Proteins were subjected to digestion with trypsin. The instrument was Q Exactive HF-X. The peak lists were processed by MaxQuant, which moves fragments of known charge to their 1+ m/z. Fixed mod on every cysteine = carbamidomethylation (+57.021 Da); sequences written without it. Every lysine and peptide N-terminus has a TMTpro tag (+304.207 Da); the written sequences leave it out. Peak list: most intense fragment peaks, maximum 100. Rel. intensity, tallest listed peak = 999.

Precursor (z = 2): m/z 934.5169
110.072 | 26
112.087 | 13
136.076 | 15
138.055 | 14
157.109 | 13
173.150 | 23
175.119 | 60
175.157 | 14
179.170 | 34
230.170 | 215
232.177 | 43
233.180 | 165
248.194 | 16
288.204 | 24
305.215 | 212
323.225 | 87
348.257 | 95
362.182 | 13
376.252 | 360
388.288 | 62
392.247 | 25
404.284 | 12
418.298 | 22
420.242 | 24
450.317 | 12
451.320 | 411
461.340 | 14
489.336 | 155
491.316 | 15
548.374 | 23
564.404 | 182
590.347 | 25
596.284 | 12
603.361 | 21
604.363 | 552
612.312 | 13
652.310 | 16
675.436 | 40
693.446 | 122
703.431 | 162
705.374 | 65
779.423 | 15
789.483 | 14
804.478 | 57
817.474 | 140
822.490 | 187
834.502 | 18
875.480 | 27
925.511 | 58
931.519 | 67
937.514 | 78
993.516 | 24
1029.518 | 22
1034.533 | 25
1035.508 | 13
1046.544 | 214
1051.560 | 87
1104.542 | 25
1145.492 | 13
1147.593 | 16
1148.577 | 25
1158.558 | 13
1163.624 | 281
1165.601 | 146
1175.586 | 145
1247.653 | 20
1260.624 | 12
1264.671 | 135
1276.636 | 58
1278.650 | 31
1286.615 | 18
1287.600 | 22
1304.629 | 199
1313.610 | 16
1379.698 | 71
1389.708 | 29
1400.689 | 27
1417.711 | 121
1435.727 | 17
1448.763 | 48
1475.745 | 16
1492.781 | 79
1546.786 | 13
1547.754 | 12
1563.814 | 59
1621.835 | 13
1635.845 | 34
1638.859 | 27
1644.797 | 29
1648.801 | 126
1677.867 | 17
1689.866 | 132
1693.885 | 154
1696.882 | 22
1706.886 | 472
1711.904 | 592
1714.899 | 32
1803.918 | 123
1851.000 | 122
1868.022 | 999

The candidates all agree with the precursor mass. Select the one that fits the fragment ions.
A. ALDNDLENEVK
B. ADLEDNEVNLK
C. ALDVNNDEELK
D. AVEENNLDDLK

C, that is, ALDVNNDEELK. The b and y ion matches total 8 for A, 8 for B, 20 for C and 8 for D.

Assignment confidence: almost certain, 99%
Ion assignments: whole tag 305.215; a1 348.257; b1 376.252; y1 451.320; a2 461.340; b2 489.336; y2 564.404; b3 604.363; y3-H2O 675.436; y3 693.446; b4 703.431; a5 789.483; y4-H2O 804.478; b5 817.474; y4 822.490; prec-H2O++ 925.511; b6 931.519; y5 937.514; b7-NH3 1029.518; y6-NH3 1034.533; b7 1046.544; y6 1051.560; y7-H2O 1147.593; y7-NH3 1148.577; b8-NH3 1158.558; y7 1165.601; b8 1175.586; y8-NH3 1247.653; y8 1264.671; a9 1276.636; b9-H2O 1286.615; b9-NH3 1287.600; b9 1304.629; y9 1379.698; b10-NH3 1400.689; b10 1417.711; y10-NH3 1475.745; y10 1492.781; prec 1868.022